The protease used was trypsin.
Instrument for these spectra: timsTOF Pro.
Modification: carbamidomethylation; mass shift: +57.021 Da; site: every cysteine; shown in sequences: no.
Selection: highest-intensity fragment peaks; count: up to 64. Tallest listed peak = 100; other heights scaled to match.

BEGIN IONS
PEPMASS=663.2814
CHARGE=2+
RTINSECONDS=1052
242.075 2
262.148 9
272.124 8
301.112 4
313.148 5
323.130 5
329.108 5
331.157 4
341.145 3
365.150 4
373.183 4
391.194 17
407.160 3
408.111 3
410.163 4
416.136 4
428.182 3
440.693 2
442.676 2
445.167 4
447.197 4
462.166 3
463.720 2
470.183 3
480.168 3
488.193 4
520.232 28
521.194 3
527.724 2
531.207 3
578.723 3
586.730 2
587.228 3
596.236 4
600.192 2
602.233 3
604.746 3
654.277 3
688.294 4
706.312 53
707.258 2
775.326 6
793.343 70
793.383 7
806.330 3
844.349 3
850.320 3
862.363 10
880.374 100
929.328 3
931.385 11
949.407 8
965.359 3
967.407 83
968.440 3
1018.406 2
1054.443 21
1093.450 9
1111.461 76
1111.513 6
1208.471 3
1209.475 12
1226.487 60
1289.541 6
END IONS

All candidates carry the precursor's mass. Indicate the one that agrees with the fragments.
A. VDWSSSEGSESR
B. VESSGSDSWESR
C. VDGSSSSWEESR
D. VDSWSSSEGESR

C: VDGSSSSWEESR. Matched b and y fragment ions: 4 for A, 3 for B, 14 for C and 4 for D.

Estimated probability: 0.99
Fragment matches:
| m/z | ion |
|---|---|
| 262.148 | y_2 |
| 272.124 | b_3 |
| 341.145 | b_4-H2O |
| 373.183 | y_3-H2O |
| 391.194 | y_3 |
| 428.182 | b_5-H2O |
| 440.693 | y_7^2 |
| 445.167 | internal WEE |
| 520.232 | y_4 |
| 527.724 | y_9^2 |
| 602.233 | b_7-H2O |
| 604.746 | y_11-H2O^2 |
| 654.277 | p-H2O^2 |
| 688.294 | y_5-H2O |
| 706.312 | y_5 |
| 775.326 | y_6-H2O |
| 793.343 | y_6 |
| 806.330 | b_8 |
| 862.363 | y_7-H2O |
| 880.374 | y_7 |
| 949.407 | y_8-H2O |
| 967.407 | y_8 |
| 1054.443 | y_9 |
| 1093.450 | y_10-H2O |
| 1111.461 | y_10 |
| 1208.471 | y_11-H2O |
| 1209.475 | y_11-NH3 |
| 1226.487 | y_11 |